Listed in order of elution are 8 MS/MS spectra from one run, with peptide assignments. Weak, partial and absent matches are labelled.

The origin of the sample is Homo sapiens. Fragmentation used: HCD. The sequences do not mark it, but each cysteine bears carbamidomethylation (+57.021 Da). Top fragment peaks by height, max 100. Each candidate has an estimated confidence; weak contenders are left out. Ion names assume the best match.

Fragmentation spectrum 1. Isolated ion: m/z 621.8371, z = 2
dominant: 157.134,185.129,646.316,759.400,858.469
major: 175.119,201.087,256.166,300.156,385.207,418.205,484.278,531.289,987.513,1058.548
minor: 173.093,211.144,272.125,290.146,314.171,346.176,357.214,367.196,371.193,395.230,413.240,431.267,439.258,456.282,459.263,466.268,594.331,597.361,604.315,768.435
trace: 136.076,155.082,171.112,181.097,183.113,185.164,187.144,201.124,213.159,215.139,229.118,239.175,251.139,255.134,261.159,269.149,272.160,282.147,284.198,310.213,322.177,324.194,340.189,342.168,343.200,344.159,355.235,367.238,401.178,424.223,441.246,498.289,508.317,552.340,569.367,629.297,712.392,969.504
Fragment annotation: 175.119 y1; 290.146 y2; 418.205 y3; 531.289 y4; 646.316 y5; 759.400 y6; 858.469 y7; 987.513 y8; 1058.548 y9; 185.129 b2; 256.166 b3; 385.207 b4; 484.278 b5; 597.361 b6; 712.392 b7; 401.178 y3-NH3; 969.504 y8-H2O; 367.196 b4-H2O; 466.268 b5-H2O; 157.134 a2; 357.214 a4; 456.282 a5; 569.367 a6; 173.093 int AE-CO; 185.164 int VL-CO; 201.087 int AE; 201.124 int EV-CO; 213.159 int VL; 229.118 int EV; 282.147 int AEV-H2O; 300.156 int AEV; 314.171 int LAE; 413.240 int LAEV
Shortlist: {"ALAEVLDLQDR": "99%"}
Bond coverage: 9 of 10
Neutral mass: 1241.660 Da
Order not fixed by the main ion series: A1-L2

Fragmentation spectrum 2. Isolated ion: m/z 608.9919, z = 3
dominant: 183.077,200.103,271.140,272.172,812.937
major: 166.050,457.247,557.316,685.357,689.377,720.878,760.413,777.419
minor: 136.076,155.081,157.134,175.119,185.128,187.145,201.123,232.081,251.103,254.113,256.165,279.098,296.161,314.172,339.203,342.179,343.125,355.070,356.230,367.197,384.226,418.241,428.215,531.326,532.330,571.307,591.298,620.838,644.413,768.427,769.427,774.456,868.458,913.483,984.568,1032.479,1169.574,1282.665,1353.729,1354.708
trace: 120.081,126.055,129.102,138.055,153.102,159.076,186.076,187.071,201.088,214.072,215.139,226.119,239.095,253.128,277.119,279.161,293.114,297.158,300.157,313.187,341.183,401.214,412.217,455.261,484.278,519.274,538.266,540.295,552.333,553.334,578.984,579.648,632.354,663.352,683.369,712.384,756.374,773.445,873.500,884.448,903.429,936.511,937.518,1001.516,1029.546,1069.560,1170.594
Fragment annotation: 175.119 y1; 272.172 y2; 401.214 y3; 557.316 y4; 279.161 y4++; 913.483 y7; 457.247 y7++; 571.307 y9++; 620.838 y10++; 685.357 y11++; 720.878 y12++; 777.419 y13++; 812.937 y14++; 200.103 b2; 271.140 b3; 384.226 b4; 455.261 b5; 683.369 b7; 712.384 b13++; 540.295 y4-NH3; 868.458 y15-NH3++; 183.077 b2-NH3; 253.128 b3-H2O; 254.113 b3-NH3; 367.197 b4-NH3; 356.230 a4; 157.134 int AL-CO; 185.128 int AL; 201.088 int AE; 256.165 int ALA; 296.161 int LAE-H2O; 300.157 int AEV; 313.187 int QAL; 314.172 int LAE
Shortlist: {"AQALAEVLDLQDREPR as its M+1 isotope": "90%"}
Bond coverage: 11 of 15
Neutral mass: 1823.954 Da (M+1 peak)
Order not fixed by the main ion series: A1-Q2, L8-D9, L10-D12

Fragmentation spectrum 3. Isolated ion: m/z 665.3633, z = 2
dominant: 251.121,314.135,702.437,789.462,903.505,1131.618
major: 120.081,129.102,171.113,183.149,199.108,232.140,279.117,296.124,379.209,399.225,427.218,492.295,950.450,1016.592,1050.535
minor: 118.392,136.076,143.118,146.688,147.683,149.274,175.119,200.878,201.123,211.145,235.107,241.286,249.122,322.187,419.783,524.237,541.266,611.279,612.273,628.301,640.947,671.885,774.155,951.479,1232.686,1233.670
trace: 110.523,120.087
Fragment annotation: 175.119 y1; 232.140 y2; 379.209 y3; 492.295 y4; 702.437 y6; 789.462 y7; 903.505 y8; 1016.592 y9; 1131.618 y10; 199.108 b2; 314.135 b3; 427.218 b4; 541.266 b5; 628.301 b6; 296.124 b3-H2O; 524.237 b5-NH3; 171.113 a2; 399.225 a4; 183.149 int PL-CO; 211.145 int PL; 120.081 immonium F
Shortlist: {"PTDLNSPLLFGR": "99%"}
Bond coverage: 9 of 11
Neutral mass: 1328.712 Da
Order not fixed by the main ion series: P1-T2, P7-L8

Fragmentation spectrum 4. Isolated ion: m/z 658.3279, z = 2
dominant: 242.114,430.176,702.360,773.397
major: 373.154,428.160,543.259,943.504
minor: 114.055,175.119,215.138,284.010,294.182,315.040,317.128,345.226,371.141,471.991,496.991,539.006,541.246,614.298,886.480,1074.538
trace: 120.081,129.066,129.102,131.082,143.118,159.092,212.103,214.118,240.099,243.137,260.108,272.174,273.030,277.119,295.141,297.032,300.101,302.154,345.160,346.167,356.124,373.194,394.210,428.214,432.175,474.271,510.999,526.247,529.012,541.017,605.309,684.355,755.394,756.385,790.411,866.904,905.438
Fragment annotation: 175.119 y1; 345.226 y3; 474.271 y4; 605.309 y5; 702.360 y6; 773.397 y7; 886.480 y8; 943.504 y9; 1074.538 y10; 114.055 b1; 242.114 b2; 373.154 b3; 430.176 b4; 543.259 b5; 614.298 b6; 684.355 y6-H2O; 755.394 y7-H2O; 356.124 b3-NH3; 214.118 a2; 345.160 a3; 260.108 int QM; 302.154 int MGL; 317.128 int QMG
Shortlist: {"(ac)-AQMGLAPMEGIR": "99%"}
Bond coverage: 10 of 11
Neutral mass: 1314.641 Da
Order not fixed by the main ion series: G10-I11

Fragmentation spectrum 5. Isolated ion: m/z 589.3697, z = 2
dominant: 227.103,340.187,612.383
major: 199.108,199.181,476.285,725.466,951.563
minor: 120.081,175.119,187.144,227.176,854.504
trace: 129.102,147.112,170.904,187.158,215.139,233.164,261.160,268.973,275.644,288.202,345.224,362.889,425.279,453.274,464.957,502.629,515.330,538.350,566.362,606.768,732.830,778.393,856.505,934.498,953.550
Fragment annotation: 175.119 y1; 288.202 y2; 345.224 y3; 515.330 y5; 612.383 y6; 725.466 y7; 854.504 y8; 951.563 y9; 476.285 y9++; 227.176 b2; 453.274 b4; 199.181 a2; 425.279 a4; 199.108 int PE-CO; 227.103 int PE; 340.187 int LPE
Shortlist: {"LLPELPGLGLR": "99%"}
Bond coverage: 8 of 10
Neutral mass: 1176.725 Da
Order not fixed by the main ion series: G7-L8

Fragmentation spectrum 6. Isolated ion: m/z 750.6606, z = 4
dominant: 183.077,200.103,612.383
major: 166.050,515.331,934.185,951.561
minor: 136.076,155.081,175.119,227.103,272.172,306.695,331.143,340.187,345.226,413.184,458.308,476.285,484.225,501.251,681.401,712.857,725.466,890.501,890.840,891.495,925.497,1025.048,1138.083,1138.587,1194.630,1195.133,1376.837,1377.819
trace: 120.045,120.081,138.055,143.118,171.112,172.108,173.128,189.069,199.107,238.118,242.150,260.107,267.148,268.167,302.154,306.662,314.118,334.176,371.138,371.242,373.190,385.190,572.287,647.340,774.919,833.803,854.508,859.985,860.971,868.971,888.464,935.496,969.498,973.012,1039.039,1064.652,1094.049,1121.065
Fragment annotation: 175.119 y1; 345.226 y3; 458.308 y4; 515.331 y5; 612.383 y6; 306.695 y6++; 725.466 y7; 854.508 y8; 951.561 y9; 476.285 y9++; 1064.652 y10; 1376.837 y13; 833.803 y23+++; 890.501 y25+++; 934.185 y26+++; 200.103 b2; 331.143 b3; 501.251 b5; 572.287 b6; 1025.048 b19++; 1138.083 b21++; 1194.630 b22++; 183.077 b2-NH3; 314.118 b3-NH3; 371.138 b4-NH3; 484.225 b5-NH3; 172.108 a2; 143.118 int GL-CO; 155.081 int PG; 171.112 int GL; 189.069 int MG; 199.107 int PE-CO; 227.103 int PE; 242.150 int GLA; 260.107 int QM; 268.167 int LPG; 302.154 int MGL; 340.187 int LPE; 373.190 int MGLA; 890.840 y25+++ M+1; 1138.587 b21++ M+1; 1195.133 b22++ M+1
Shortlist: {"AQMGLAPMEGIRRPDQALLPELPGLGLR": "99%"}
Bond coverage: 14 of 27
Neutral mass: 2998.613 Da
Order not fixed by the main ion series: A1-Q2, G4-L5, P7-D15, Q16-L18, G26-L27

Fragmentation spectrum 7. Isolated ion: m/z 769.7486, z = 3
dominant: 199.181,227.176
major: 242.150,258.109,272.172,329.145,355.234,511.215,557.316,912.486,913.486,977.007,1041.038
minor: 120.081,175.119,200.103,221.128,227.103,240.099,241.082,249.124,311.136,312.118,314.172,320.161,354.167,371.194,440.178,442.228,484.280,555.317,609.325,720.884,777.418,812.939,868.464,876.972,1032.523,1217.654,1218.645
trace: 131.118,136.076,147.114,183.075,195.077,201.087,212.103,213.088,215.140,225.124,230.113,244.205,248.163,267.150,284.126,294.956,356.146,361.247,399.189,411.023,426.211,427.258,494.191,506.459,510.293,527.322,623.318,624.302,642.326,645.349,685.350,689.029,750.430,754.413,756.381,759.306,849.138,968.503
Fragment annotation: 175.119 y1; 272.172 y2; 557.316 y4; 913.486 y7; 720.884 y12++; 777.418 y13++; 812.939 y14++; 876.972 y15++; 912.486 y16++; 977.007 y17++; 1041.038 y18++; 227.176 b2; 355.234 b3; 484.280 b4; 555.317 b5; 754.413 b7; 968.503 y17-NH3++; 1032.523 y18-NH3++; 199.181 a2; 527.322 a5; 183.075 int EA-H2O; 200.103 int AQ; 201.087 int EA; 227.103 int EP; 230.113 int QE-CO; 240.099 int QE-H2O; 242.150 int LQ; 258.109 int QE; 311.136 int QEA-H2O; 314.172 int LAE; 329.145 int QEA; 371.194 int LQE; 442.228 int LQEA
Shortlist: {"LLQEAQALAEVLDLQDREPR": "99%"}
Bond coverage: 11 of 19
Neutral mass: 2306.224 Da
Order not fixed by the main ion series: A9-D13, L14-D16, R17-E18

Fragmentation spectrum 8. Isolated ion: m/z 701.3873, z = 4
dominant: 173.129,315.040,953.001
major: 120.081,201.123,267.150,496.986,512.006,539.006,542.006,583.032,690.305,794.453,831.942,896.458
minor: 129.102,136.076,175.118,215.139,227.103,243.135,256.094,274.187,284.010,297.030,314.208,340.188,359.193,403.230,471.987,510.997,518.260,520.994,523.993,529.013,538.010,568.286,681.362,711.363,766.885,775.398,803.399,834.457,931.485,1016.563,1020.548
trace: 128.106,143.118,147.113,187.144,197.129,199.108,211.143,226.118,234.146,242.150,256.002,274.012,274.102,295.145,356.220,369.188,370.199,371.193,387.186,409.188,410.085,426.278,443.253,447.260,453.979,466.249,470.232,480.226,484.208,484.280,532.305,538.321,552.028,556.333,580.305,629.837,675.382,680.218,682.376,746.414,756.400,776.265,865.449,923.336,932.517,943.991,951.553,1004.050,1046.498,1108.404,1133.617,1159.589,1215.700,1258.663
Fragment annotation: 175.118 y1; 274.187 y2; 403.230 y3; 518.260 y4; 690.305 y6; 803.399 y7; 931.485 y8; 466.249 y8++; 1046.498 y9; 1159.589 y10; 580.305 y10++; 1258.663 y11; 629.837 y11++; 711.363 y12++; 775.398 y13++; 831.942 y14++; 896.458 y15++; 953.001 y16++; 766.885 y13-NH3++; 943.991 y16-H2O++; 314.208 int TVL; 356.220 int LEL; 371.193 int ELQ; 443.253 int TVLE; 484.280 int LELQ; 136.076 immonium Y
Shortlist: {"(carb)-Q(deam)KRLKTVLELQYVLDKLGDDEVR": "50%", "(carb)-QKRLKTVLELQYVLDKLGDDEVR as its M+1 isotope": "45%"}
Either deamidation, or the instrument picked a heavier isotope.
Neutral mass: 2801.520 Da